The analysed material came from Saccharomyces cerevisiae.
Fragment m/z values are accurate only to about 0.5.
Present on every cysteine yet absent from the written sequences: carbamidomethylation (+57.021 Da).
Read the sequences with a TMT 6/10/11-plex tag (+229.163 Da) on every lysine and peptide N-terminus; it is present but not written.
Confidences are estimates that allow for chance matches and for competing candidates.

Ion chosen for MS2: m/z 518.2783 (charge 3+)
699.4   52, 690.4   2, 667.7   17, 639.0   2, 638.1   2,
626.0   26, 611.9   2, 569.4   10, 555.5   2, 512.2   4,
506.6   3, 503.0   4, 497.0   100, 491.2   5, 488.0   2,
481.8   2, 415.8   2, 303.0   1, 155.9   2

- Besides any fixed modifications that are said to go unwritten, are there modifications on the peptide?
  Yes, report oxidation on M8.

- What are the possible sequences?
  KNEGSYLM(ox)H [very strong, 98%]

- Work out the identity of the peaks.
  415.8 (b3²⁺), 488.0 (b5²⁺), 512.2 (p-H2O³⁺), 569.4 (b6²⁺), 626.0 (b7²⁺), 699.4 (b8²⁺)

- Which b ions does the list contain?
  b3, b5, b6, b7 and b8.

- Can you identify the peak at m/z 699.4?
  The peak at m/z 699.4 belongs to b8²⁺, i.e. the first 8 residues (KNEGSYLM), charge 2+.

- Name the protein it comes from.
  Protein arginine N-methyltransferase 1 (HMT1, P38074), residues 340 to 348.